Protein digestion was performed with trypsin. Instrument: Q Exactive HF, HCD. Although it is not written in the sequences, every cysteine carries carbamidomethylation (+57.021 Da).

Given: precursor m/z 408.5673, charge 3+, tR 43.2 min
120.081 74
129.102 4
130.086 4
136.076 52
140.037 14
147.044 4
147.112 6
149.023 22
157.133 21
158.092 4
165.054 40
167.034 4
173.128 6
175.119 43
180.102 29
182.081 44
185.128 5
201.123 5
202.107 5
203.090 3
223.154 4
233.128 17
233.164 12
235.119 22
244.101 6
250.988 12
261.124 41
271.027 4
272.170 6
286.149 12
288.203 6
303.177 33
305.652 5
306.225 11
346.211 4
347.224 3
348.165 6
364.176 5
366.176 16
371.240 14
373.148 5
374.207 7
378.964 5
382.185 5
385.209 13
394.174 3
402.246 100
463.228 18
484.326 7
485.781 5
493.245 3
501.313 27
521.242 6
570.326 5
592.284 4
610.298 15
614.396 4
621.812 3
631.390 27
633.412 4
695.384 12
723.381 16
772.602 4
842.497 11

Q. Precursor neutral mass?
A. Subtract 1.00728 from the m/z and multiply the result by 3: 1222.680 Da.

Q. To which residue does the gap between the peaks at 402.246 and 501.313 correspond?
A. Here the gap is 99.067, a match for valine (V) with its residue mass of 99.068.

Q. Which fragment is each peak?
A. 120.081 imm F, 158.092 y1-NH3, 175.119 y1, 286.149 y2-NH3, 303.177 y2, 305.652 b5(2+), 364.176 b3-H2O, 366.176 internal HID, 382.185 b3, 402.246 y3, 463.228 internal PHID, 501.313 y4, 592.284 b5-H2O, 610.298 b5, 614.396 y5, 695.384 a6, 723.381 b6

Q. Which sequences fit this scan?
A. FPHIDLVVQR, 99%

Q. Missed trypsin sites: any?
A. No missed sites.

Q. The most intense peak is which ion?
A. What appears at m/z 402.246 is y3, namely the last 3 residues (VQR), charge 1+.

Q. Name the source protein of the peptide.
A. Protein Niban 1 (NIBAN1, Q9BZQ8, Homo sapiens), residues 429 to 438.